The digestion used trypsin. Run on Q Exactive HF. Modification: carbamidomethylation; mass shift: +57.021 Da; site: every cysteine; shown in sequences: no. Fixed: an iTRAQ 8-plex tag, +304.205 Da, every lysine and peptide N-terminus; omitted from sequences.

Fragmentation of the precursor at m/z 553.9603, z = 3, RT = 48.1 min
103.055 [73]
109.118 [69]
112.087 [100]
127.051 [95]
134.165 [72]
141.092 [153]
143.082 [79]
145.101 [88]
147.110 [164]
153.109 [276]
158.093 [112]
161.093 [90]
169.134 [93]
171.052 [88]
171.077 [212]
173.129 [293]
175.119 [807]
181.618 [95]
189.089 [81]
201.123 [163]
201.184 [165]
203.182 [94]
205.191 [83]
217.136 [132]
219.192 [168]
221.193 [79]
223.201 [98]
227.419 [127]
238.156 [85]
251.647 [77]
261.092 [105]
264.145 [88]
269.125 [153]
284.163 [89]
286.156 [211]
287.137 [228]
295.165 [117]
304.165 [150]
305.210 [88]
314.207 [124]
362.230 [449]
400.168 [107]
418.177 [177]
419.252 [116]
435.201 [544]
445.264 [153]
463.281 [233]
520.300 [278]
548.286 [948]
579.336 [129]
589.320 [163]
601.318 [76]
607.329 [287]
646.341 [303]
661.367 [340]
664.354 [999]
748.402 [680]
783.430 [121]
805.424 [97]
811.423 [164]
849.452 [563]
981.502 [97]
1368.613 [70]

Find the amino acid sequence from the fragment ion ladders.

The precursor is at m/z 553.9603, its charge is 3+, and its neutral mass is 1658.859 Da.

The y ladder begins at 19.018 (water plus a proton) and is read from the C-terminus:
y1 175.119: +156.101 = R
y2 304.165: +129.046 = E
y3 435.201: +131.036 = M
y4 548.286: +113.085 = L/I
y5 661.367: +113.081 = L/I
y6 748.402: +87.035 = S
y7 849.452: +101.050 = T
Delta mass, final y ion to intact peptide (MH+): 810.41 = residues left unassigned

Start at 1.007 (a proton) and follow the b series from the N-terminus:
b1 362.230: +361.223 = G with the terminal +304.21
b2 463.281: +101.051 = T
b3 520.300: +57.019 = G
b4 607.329: +87.029 = S
b5 664.354: +57.025 = G
b6 811.423: +147.069 = F

Peptide matched to the spectrum: GTGSGFTSLLMER, computed mass 1658.860 Da. The steps do not tell L from I, so the letters chosen there are not shown by the ladders.

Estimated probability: 99%
Ion assignments:
112.087,imm. R-NH3
158.093,y1-NH3+
173.129,SL-CO internal
175.119,y1+
201.123,SL internal
261.092,ME internal
287.137,y2-NH3+
304.165,y2+
305.210,tag ion
314.207,SLL internal
362.230,b1+
418.177,y3-NH3+
435.201,y3+
445.264,b2-H2O+
463.281,b2+
520.300,b3+
548.286,y4+
579.336,a4+
589.320,b4-H2O+
607.329,b4+
646.341,b5-H2O+
661.367,y5+
664.354,b5+
748.402,y6+
783.430,a6+
811.423,b6+
849.452,y7+
981.502,b8-H2O+